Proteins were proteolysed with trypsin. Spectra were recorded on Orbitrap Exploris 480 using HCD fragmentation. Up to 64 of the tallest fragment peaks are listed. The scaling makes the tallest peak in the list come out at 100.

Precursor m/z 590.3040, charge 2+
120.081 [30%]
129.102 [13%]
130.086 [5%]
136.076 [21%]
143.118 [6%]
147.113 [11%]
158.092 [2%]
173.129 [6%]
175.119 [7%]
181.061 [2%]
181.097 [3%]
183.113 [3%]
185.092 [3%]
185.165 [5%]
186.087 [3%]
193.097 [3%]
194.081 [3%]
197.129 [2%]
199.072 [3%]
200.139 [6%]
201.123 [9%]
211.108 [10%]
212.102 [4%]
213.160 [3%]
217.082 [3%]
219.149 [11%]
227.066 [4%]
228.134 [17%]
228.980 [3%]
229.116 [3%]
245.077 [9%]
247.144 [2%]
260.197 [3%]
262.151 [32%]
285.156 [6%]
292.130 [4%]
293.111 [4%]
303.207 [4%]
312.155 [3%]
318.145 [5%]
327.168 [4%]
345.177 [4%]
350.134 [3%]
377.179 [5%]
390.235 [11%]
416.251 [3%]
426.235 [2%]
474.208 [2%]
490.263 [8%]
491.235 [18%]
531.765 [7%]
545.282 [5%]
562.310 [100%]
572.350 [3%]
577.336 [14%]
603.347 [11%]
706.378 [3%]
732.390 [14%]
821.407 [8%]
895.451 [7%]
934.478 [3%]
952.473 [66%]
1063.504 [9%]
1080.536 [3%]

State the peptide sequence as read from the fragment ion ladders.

Precursor m/z = 590.3040, charge = 2+, neutral mass = 1178.593 Da.

We read the y series from the C-terminus, starting from water plus a proton (19.018):
y1 175.119: +156.101 = R
y2 262.151: +87.032 = S
y3 377.179: +115.028 = D
y4 490.263: +113.084 = L/I
y5 603.347: +113.084 = L/I
y6 732.390: +129.043 = E
y7 895.451: +163.061 = Y
y8 952.473: +57.022 = G
y9 1080.536: +128.063 = Q
Remainder from the last y ion to MH+: 99.06 = V

b series, N-terminal end first, starting from the mass of a proton (1.007):
b2 228.134: +227.127 = a gap, perhaps A + R, or L/I + N, or Q + V
b3 285.156: +57.022 = G

Match = VQGYEIIDSR, mass (calc.) = 1178.593 Da. Caveat: nothing in these steps tells L from I.

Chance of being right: 99%
Ion assignments: 136.08 (imm(Y)); 158.09 (y1-NH3+); 175.12 (y1+); 200.14 (a2+); 211.11 (b2-NH3+); 228.13 (b2+); 262.15 (y2+); 285.16 (b3+); 350.13 (int GYE); 377.18 (y3+); 490.26 (y4+); 531.77 (y9-H2O++); 603.35 (y5+); 732.39 (y6+); 895.45 (y7+); 952.47 (y8+); 1063.50 (y9-NH3+); 1080.54 (y9+)